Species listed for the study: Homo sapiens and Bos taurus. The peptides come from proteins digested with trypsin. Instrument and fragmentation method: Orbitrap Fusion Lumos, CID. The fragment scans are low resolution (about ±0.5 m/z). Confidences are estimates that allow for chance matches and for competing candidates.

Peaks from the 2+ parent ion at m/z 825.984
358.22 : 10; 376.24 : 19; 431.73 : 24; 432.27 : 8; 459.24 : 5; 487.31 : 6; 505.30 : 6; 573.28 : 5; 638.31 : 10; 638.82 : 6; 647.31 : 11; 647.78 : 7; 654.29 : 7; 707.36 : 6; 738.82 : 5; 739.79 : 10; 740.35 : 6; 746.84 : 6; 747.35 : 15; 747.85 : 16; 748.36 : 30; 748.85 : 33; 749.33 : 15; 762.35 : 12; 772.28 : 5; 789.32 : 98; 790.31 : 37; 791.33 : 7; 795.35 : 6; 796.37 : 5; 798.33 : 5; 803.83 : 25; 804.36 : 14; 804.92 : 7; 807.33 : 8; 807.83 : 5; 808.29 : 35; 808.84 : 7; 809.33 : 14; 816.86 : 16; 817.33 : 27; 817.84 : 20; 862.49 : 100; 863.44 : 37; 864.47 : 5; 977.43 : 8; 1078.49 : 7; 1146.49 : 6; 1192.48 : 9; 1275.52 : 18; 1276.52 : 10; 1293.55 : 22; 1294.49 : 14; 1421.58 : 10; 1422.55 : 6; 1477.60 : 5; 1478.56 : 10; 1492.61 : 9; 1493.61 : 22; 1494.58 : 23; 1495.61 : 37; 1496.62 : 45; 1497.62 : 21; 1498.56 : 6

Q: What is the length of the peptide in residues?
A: The peptide is 8 residues long.

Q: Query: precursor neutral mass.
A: 1649.953 Da, found by subtracting 1.00728 from the m/z and multiplying the difference by 2.

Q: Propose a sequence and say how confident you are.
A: (+229.16)-QTNTDK(+229.16)EK(+229.16) (very high, 99%)

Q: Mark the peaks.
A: 358.22: b1 or y1-H2O, 376.24: y1, 459.24: b2, 487.31: y2-H2O, 505.30: y2, 573.28: b3, 638.31: b7(2+) or y7-H2O(2+), 647.31: y7(2+), 772.28: b5-NH3, 789.32: b5, 790.31: b5 M+1, 816.86: precursor-H2O(2+), 862.49: y3, 863.44: y3 M+1, 977.43: y4, 1078.49: y5, 1146.49: b6, 1192.48: y6, 1293.55: y7, 1294.49: y7 M+1

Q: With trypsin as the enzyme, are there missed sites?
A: 1, on the C-terminal side of K6.

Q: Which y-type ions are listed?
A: y1, y2, y3, y4, y5, y6 and y7.

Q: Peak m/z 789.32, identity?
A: Ion: b5. m/z: 789.32. Corresponds to the first 5 residues (QTNTD), charge 1+.